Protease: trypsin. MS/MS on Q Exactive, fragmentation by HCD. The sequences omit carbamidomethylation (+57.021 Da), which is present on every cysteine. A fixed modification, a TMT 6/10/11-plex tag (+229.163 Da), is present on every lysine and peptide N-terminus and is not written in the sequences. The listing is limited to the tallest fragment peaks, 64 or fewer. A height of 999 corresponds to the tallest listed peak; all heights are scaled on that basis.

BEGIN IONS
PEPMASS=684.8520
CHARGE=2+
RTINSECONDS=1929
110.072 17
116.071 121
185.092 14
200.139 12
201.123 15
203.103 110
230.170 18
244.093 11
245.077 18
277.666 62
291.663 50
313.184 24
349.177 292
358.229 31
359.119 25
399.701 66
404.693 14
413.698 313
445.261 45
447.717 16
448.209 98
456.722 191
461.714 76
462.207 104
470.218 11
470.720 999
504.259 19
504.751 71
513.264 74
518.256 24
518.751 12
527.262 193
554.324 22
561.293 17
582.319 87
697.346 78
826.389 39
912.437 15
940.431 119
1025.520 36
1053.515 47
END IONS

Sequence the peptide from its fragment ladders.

The neutral mass calculated from the precursor m/z 684.8520 and charge 2+ is 1367.689 Da.

b fragments, read from the N-terminus, starting with one proton (1.007):
b1 358.229: +357.222 = Q with the terminal +229.16
b2 445.261: +87.032 = S
b3 582.319: +137.058 = H
b4 697.346: +115.027 = D
b5 826.389: +129.043 = E
b6 940.431: +114.042 = N
b7 1053.515: +113.084 = L/I
(MH+ - H2O) less the final b ion: 297.17 = a gap of unknown composition

Together the steps give QSHDENL<gap 297.17>, with each open stretch written as its mass. Mass does not tell L from I, so L stands for either.

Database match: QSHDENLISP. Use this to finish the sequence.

- ISP: calculated 297.169, observed 297.17
The whole peptide comes to 1367.688 Da, against 1367.689 measured.

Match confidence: 99%
Matched peaks: [(110.072, "Imm-H"), (116.071, "y1"), (185.092, "y2-H2O"), (201.123, "int. IS"), (203.103, "y2"), (230.170, "whole tag"), (244.093, "int. EN"), (245.077, "int. DE"), (358.229, "b1"), (359.119, "int. DEN"), (404.693, "b5-H2O(2+)"), (413.698, "b5(2+)"), (445.261, "b2"), (461.714, "b6-H2O(2+)"), (462.207, "b6-NH3(2+)"), (470.720, "b6(2+)"), (518.256, "b7-H2O(2+)"), (518.751, "b7-NH3(2+)"), (527.262, "b7(2+)"), (554.324, "a3"), (582.319, "b3"), (697.346, "b4"), (826.389, "b5"), (912.437, "a6"), (940.431, "b6"), (1025.520, "a7"), (1053.515, "b7")]